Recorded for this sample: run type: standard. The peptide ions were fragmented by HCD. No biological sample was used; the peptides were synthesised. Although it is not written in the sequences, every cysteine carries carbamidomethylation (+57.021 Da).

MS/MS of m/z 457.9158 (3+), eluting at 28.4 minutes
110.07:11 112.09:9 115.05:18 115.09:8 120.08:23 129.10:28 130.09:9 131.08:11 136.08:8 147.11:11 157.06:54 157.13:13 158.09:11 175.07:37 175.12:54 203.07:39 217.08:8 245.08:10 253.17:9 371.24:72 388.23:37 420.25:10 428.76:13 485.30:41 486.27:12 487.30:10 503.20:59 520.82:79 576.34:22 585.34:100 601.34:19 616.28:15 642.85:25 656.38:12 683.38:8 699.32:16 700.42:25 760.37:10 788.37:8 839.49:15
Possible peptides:
* SDEALRVNVGGVR (confidence 0.99)
Chemical formula: C56H98N20O20
Error: -0.8 ppm
Explained intensity: 60%
Marked peaks: 175.12 y1+, 388.23 y4+, 487.30 y5+, 601.34 y6+, 700.42 y7+, 428.76 y8++, 485.30 y9++, 520.82 y10++, 585.34 y11++, 642.85 y12++, 203.07 b2+, 158.09 y1-NH3+, 683.38 y7-NH3+, 839.49 y8-NH3+, 420.25 y8-NH3++, 576.34 y11-H2O++, 175.07 a2+, 115.05 internal GG, 217.08 internal DE-CO, 245.08 internal DE, 112.09 Imm-R-NH3